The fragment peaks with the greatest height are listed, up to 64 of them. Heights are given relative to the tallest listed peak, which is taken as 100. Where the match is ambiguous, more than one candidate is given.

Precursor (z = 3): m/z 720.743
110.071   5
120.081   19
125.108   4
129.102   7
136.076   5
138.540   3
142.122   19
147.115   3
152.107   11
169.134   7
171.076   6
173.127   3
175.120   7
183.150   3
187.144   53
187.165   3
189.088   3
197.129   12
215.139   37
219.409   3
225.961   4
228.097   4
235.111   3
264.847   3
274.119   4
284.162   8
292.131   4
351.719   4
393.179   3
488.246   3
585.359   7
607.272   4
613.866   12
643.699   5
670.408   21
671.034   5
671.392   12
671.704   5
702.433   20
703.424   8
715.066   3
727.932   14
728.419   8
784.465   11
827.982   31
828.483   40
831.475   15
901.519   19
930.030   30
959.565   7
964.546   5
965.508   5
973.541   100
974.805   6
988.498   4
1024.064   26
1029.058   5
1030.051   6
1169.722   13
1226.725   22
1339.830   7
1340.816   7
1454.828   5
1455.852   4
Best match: LTSGFSLDLGPLKEPLGFIR - very high, 99%
Modifications: none; Formula: C101H162N24O28; Calculated mass: 2159.1990 Da; Bond coverage: 14 of 19; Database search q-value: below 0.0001
Assignments: 973.541 is y18(2+) | 187.144 is a2 | 828.483 is y15(2+) M+1 | 215.139 is b2 | 827.982 is y15(2+) | 930.030 is y17(2+) | 1024.064 is y19(2+) | 1226.725 is y11 | 670.408 is y12(2+) | 702.433 is y6 | 120.081 is immonium F | 901.519 is y16(2+) | 831.475 is y7 | 727.932 is y13(2+) | 1169.722 is y10 | 197.129 is b2-H2O | 613.866 is y11(2+) | 784.465 is y14(2+) | 284.162 is b3-H2O | 585.359 is y10(2+) | 175.120 is y1 | 959.565 is y8 | 1339.830 is y12 | 171.076 is internal-TS-H2O | 964.546 is y18-H2O(2+) | 1454.828 is y13 | 292.131 is internal-SGF | 274.119 is internal-SGF-H2O | 351.719 is y6(2+) | 488.246 is b5-H2O | 189.088 is internal-TS | 393.179 is internal-TSGF | 715.066 is precursor-NH3(3+)

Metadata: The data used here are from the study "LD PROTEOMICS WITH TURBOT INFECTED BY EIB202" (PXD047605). Sample origin: Scophthalmus maximus. Sample conditions: material: liver lipid droplets; time: 48 hours post-injection; treatment: PBS injection (control). The digest was prepared with trypsin. Peptides were fragmented with HCD and the spectra were recorded on Q Exactive HF.